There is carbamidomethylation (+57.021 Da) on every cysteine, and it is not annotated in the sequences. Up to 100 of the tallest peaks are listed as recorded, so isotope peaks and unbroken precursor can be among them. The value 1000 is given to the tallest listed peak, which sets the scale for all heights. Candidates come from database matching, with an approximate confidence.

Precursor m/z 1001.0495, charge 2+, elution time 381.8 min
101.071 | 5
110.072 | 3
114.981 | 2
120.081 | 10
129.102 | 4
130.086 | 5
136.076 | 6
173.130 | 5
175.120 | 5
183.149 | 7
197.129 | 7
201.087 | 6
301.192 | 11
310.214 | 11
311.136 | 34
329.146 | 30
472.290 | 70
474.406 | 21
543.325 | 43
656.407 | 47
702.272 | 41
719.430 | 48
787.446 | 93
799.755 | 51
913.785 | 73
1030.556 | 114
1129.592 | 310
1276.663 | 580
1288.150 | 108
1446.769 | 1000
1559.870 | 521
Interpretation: EAQLLGLFVNEMLAPLSR
Confidence: 99%
Competing matches: none close
Chemical formula: C90H149N23O26S
Error: +4.0 ppm
Bonds covered: 11 of 17
From protein: Transcription factor/nuclear export subunit 2 (BN1205_018210, V4Z7M7)
Location: 2101-2118
Measured neutral mass: 2000.084 Da
Matched peaks: {"101.071": "Imm-Q", "120.081": "Imm-F", "175.120": "y1", "201.087": "b2", "311.136": "b3-18", "329.146": "b3", "472.290": "y4", "543.325": "y5", "656.407": "y6", "787.446": "y7", "1129.592": "y10", "1276.663": "y11", "1446.769": "y13", "1559.870": "y14"}

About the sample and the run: Organisms in this study: Homo sapiens and Toxoplasma gondii RH. Digestion enzyme: trypsin. Measured on Q Exactive HF.